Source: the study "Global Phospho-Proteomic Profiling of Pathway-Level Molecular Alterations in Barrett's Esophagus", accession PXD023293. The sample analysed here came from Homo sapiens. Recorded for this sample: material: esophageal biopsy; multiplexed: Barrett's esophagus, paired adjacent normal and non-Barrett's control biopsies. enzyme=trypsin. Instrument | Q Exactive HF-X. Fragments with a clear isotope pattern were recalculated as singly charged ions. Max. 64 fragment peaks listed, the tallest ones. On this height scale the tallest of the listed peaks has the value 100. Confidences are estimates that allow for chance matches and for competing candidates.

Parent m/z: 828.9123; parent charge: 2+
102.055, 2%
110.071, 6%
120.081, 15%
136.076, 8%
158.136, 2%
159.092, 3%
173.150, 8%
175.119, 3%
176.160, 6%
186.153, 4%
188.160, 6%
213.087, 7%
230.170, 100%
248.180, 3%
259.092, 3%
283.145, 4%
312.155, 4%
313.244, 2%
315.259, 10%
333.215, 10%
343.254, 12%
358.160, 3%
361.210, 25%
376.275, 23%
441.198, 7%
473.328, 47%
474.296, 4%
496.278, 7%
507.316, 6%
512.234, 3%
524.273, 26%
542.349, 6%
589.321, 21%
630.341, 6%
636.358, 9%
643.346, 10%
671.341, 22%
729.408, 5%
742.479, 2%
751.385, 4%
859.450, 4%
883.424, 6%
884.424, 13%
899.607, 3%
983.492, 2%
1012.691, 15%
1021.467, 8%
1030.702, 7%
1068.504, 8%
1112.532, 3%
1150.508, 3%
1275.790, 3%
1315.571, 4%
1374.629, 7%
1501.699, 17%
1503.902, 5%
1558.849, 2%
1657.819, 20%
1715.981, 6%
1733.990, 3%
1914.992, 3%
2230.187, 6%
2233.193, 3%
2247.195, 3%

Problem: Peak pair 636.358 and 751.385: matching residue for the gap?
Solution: The two peaks differ by 115.027; this matches aspartate (D), residue mass 115.027.

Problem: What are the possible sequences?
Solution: (tmt)-IMDWMDEMK(tmt) (very strong)

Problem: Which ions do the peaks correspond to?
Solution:
- E immonium, 102.055
- W immonium, 159.092
- cleaved tag, 230.170
- a1, 315.259
- b1, 343.254
- y1, 376.275
- b2, 474.296
- y2, 507.316
- b3, 589.321
- y3, 636.358
- y4, 751.385
- b6, 1021.467
- y6, 1068.504
- b7, 1150.508

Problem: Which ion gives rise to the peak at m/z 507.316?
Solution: You are looking at y2 at m/z 507.316, which corresponds to the last 2 residues (MK), charge 1+.

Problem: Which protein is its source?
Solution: Spectrin beta chain, non-erythrocytic 1 (SPTBN1, Q01082), residues 540 to 548.